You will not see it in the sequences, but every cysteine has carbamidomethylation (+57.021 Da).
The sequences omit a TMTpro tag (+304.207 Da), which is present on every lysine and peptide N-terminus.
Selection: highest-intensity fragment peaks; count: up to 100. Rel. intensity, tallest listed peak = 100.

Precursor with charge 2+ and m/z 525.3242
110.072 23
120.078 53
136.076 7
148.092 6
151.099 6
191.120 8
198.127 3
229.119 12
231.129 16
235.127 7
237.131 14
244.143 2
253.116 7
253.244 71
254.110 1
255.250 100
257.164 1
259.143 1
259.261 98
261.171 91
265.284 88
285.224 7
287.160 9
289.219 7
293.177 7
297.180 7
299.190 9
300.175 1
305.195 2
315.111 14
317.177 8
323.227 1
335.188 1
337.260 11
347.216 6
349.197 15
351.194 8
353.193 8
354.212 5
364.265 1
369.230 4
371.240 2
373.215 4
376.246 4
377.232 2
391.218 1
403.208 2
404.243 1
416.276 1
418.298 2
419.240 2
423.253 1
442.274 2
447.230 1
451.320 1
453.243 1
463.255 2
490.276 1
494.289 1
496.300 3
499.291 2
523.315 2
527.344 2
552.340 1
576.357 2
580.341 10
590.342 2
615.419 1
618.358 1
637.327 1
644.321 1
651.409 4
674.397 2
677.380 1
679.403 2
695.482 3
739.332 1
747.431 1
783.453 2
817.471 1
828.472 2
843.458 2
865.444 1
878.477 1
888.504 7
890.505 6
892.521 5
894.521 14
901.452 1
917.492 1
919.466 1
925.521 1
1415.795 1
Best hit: AFGVPVR (80%)
Labelled peaks:
120.078  immonium F
257.164  y2-NH3
354.212  y3-NH3
371.240  y3
376.246  b1
523.315  b2
552.340  a3
580.341  b3
651.409  a4
674.397  y6
679.403  b4

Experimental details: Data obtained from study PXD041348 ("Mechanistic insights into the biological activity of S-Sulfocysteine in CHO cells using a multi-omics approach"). Taxonomy: Cricetulus griseus. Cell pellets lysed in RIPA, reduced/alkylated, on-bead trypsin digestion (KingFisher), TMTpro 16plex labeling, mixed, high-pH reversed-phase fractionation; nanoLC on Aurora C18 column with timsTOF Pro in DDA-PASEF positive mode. Conditions of this sample: run type: fraction series; strain: CHO-K1 GS; material: cells; extract: tryptic peptides, high pH reversed-phase fraction; fraction: fraction 4. Enzyme used for proteolysis: trypsin. Instrument: timsTOF Pro.